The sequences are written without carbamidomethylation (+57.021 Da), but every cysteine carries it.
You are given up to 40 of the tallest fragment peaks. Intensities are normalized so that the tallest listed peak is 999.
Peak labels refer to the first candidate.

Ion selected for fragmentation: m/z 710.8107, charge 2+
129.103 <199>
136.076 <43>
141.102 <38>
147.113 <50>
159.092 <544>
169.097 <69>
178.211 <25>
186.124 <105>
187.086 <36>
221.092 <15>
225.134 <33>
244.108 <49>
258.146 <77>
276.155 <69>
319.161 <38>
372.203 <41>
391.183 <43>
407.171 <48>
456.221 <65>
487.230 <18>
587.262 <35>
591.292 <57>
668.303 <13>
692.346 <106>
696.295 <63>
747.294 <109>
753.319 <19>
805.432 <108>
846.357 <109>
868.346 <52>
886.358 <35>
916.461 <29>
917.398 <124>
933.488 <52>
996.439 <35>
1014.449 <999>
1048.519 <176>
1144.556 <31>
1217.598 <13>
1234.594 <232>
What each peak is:
129.103 y1-H2O
136.076 Y immonium
141.102 int(PA-CO)
147.113 y1
159.092 W immonium
169.097 int(PA)
221.092 b2
244.108 int(GW)
319.161 y3
407.171 b3
456.221 y4
587.262 y5
696.295 int(PAVCMH)
747.294 y6
846.357 y7
917.398 y8
996.439 y9-H2O
1014.449 y9
Rank 1: YGWPAVCMHGDK - near certain, 99%
Mods: only the fixed ones
Formula: C63H89N17O17S2
Precursor mass error: +0.3 ppm
Share of listed intensity explained: 66%
Bond coverage: 9 of 11
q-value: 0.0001
Observed mass: 1419.607 Da
Order taken from the database: Y1-G2, G10-D11

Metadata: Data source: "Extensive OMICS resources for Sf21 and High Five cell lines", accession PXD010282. Organisms in this study: Spodoptera frugiperda and Trichoplusia ni. The sample: strain: High Five; material: cells; extract: tryptic peptides, high pH reversed-phase prefractionated; method: MaxQuant Andromeda peak list, HCD FTMS. Digestion protease: trypsin. Where isotope peaks gave a fragment's charge, it was converted to its singly charged m/z.